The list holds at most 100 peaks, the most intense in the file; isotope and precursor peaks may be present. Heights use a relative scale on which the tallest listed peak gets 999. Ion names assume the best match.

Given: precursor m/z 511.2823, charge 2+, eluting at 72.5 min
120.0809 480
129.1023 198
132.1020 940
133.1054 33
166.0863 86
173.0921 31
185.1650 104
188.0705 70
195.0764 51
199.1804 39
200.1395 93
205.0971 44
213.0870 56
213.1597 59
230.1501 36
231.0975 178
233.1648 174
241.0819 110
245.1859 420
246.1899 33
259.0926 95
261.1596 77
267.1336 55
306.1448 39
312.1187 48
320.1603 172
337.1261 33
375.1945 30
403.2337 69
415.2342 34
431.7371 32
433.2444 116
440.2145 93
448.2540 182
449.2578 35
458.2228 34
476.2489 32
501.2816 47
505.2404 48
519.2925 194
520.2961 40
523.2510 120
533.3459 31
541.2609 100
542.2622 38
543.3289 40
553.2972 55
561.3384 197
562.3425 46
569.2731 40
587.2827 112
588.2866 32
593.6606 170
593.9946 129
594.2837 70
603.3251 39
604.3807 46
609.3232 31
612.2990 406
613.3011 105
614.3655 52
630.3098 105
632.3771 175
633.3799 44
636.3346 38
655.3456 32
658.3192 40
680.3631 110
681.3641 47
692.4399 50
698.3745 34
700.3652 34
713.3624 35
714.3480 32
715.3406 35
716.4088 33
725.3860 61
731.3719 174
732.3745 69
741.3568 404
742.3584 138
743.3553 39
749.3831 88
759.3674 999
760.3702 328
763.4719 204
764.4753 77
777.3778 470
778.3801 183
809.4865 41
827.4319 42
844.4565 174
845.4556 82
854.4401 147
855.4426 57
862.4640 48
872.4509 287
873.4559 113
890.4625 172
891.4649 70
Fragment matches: 132.1020 [y(1) +L] | 245.1859 [y(2) +L] | 692.4399 [y(6)] | 763.4719 [y(7) +A] | 259.0926 [b(2) +EE] | 458.2228 [b(4) +AK] | 630.3098 [b(6) +TA] | 777.3778 [b(7) +F] | 890.4625 [b(8) +L] | 241.0819 [b(2)-H2O] | 312.1187 [b(3)-H2O] | 440.2145 [b(4)-H2O] | 541.2609 [b(5)-H2O] | 612.2990 [b(6)-H2O] | 759.3674 [b(7)-H2O] | 872.4509 [b(8)-H2O] | 231.0975 [a(2)] | 749.3831 [a(7)] | 862.4640 [a(8)] | 173.0921 [internal TA] | 200.1395 [internal AK] | 230.1501 [internal KT] | 233.1648 [internal FL-CO] | 261.1596 [internal FL] | 320.1603 [internal TAF] | 433.2444 [internal TAFL] | 448.2540 [internal KTAF] | 120.0809 [F immonium] | 133.1054 [y(1) isotope] | 246.1899 [y(2) isotope] | 449.2578 [internal KTAF isotope] | 542.2622 [b(5)-H2O isotope] | 613.3011 [b(6)-H2O isotope] | 760.3702 [b(7)-H2O isotope] | 764.4753 [y(7) isotope] | 778.3801 [b(7) isotope] | 873.4559 [b(8)-H2O isotope] | 891.4649 [b(8) isotope]
Ranked matches:
  EEAKTAFLL - almost certain, 99%
Modified residues: none | Molecular formula: C47H76N10O15 | Mass error: +0.9 ppm | Explained intensity: 61% | Cleavages seen: 6 of 8 | From protein: Heme oxygenase 1 (HMOX1, P09601) | Position in protein: 201-209 | Protein's organism: Homo sapiens | Neutral mass: 1020.550 Da

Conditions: The sample originates from Homo sapiens. Conditions of this sample: extract: HLA-I bound peptides (immunoprecipitation). The peptides went into the measurement without being digested by a protease. Mass spectrometer: Orbitrap Fusion Lumos. Fragmentation method: HCD.